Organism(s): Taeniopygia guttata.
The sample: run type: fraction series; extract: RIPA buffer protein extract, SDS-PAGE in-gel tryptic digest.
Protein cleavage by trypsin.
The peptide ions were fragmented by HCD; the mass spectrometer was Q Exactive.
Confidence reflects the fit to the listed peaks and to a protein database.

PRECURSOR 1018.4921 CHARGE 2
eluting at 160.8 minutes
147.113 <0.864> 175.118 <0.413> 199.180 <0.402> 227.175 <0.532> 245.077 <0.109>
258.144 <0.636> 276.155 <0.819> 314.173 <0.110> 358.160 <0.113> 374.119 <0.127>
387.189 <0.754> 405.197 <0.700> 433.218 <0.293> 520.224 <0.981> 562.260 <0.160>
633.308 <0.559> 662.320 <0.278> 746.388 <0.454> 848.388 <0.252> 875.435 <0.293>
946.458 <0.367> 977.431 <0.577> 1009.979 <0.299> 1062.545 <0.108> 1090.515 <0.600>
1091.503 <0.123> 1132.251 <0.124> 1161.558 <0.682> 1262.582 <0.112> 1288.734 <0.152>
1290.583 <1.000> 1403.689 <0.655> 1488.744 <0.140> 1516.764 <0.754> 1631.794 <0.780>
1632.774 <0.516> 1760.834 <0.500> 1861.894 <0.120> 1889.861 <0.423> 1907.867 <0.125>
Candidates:
  RFEETGQELAELLDEEK | 99%
Bonds covered: 12 of 16
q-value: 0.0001
Species: Taeniopygia guttata
Observed mass: 2034.970 Da
Order taken from the database: R1-E3, T5-Q7
Annotation:
| m/z | ion |
|---|---|
| 147.113 | y1 |
| 199.180 | internal-LL-CO |
| 227.175 | internal-LL |
| 245.077 | internal-DE |
| 258.144 | y2-H2O |
| 276.155 | y2 |
| 314.173 | internal-ELA |
| 358.160 | internal-LDE |
| 374.119 | internal-DEE |
| 387.189 | y3-H2O |
| 405.197 | y3 |
| 433.218 | b3 |
| 520.224 | y4 |
| 562.260 | b4 |
| 633.308 | y5 |
| 746.388 | y6 |
| 848.388 | b7 |
| 875.435 | y7 |
| 977.431 | b8 |
| 1009.979 | p-NH3++ |
| 1090.515 | b9 |
| 1161.558 | b10 |
| 1290.583 | b11 |
| 1403.689 | b12 |
| 1516.764 | b13 |
| 1631.794 | b14 |
| 1760.834 | b15 |
| 1889.861 | b16 |